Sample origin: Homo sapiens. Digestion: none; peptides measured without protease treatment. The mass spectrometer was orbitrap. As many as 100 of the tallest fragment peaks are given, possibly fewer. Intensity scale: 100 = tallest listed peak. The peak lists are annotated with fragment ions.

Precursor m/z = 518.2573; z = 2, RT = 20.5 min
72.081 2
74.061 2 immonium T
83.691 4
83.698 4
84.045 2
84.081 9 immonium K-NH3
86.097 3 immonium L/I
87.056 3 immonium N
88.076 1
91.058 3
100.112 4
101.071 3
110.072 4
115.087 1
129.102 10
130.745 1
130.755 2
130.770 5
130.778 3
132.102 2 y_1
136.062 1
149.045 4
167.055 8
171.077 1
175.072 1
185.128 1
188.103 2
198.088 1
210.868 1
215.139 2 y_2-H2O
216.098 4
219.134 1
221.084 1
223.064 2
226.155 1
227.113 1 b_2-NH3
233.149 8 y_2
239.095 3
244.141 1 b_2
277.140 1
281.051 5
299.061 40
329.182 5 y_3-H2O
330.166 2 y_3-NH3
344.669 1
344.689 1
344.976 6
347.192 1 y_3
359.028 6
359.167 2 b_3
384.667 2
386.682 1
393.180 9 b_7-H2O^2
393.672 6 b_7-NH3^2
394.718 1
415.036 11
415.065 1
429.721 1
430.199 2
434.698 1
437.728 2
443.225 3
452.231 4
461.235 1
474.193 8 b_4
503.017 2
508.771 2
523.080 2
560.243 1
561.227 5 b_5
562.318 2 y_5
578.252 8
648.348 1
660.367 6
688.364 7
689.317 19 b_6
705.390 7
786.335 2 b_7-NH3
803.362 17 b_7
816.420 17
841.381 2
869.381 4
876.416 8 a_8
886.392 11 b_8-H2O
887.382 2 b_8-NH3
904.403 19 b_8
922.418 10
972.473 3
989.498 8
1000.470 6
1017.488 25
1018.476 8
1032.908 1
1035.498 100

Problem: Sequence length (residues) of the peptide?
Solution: A total of 9 residues.

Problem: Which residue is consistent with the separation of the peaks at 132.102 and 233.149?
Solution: A gap of 101.047 fits threonine (T), residue mass 101.048.

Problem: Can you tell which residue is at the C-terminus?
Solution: Leucine or isoleucine, symbol L/I.

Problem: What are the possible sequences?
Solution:
  SRDDSKNTL, 99%

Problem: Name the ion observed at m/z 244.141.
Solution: m/z: 244.141 | Ion: b_2 | Description: the first 2 residues (SR), charge 1+